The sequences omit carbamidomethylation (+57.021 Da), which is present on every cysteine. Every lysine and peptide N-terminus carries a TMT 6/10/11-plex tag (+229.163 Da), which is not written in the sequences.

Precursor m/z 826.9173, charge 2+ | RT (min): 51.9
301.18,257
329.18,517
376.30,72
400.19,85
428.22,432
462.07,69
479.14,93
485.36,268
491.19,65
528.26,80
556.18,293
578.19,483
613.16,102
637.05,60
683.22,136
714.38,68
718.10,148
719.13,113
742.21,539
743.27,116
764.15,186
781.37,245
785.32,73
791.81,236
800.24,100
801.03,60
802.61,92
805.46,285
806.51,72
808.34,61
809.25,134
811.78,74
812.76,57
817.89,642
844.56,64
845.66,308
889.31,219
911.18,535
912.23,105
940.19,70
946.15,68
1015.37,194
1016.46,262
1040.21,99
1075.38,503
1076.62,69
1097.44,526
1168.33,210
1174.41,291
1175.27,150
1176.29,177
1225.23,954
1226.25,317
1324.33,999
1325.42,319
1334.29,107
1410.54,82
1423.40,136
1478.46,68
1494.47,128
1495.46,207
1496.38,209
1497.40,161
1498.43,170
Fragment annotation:
  479.14 y4
  578.19 y5 +V
  764.15 y7 +GE
  911.18 y8 +F
  1040.21 y9 +E
  1097.44 y10 +G
  1168.33 y11 +A
  1225.23 y12 +G
  1324.33 y13 +V
  329.18 b1 +V
  428.22 b2 +V
  485.36 b3 +G
  556.18 b4 +A
  613.16 b5 +G
  742.21 b6 +E
  889.31 b7 +F
  946.15 b8 +G
  1075.38 b9 +E
  1174.41 b10 +V
  1334.29 b11 +C
  1478.46 b13 +SG
  462.07 y4-NH3
  301.18 a1
  400.19 a2
  528.26 a4
  714.38 a6
  817.89 parent-H2O^2
  743.27 b6 M+1
  912.23 y8 M+1
  1175.27 b10 M+1
  1226.25 y12 M+1
  1325.42 y13 M+1
Sequence: VVGAGEFGEVCSGR
Est. probability: 0.99
Formula: C67[13C]4H114N19[15N]O23S
Calculated mass: 1651.8191 Da
Intensity explained: 69%
Bond coverage: 12 of 13
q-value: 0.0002
From protein: Ephrin type-A receptor 3 (Epha3, P29319)
Neutral mass: 1651.820 Da
Order not fixed by the main ion series: S12-G13

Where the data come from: The origin of the sample is Mus musculus. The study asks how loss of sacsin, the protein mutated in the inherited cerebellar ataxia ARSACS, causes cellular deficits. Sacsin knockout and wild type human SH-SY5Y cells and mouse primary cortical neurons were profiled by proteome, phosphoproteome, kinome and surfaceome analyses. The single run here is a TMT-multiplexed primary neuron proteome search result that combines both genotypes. The digesting enzyme was trypsin. Peptide fragmentation: CID. Fragment m/z values are accurate only to about 0.5.